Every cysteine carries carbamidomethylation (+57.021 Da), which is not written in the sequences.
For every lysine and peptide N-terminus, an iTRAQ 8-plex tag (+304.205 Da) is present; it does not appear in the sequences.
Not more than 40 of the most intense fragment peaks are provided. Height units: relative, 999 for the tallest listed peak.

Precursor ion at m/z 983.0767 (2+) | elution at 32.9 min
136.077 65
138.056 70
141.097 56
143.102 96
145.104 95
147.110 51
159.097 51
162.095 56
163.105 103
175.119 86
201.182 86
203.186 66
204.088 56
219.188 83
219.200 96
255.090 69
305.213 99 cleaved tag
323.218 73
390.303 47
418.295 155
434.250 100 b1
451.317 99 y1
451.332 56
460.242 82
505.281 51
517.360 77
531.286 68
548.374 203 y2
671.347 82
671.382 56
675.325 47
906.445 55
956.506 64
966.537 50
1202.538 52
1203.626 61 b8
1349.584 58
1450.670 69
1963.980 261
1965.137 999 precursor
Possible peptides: {"ELEEELGVTLPK": "moderate"}

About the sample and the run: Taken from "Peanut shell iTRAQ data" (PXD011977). The analysed material came from Arachis hypogaea. The digestion used trypsin. Note that the instrument was TripleTOF 5600.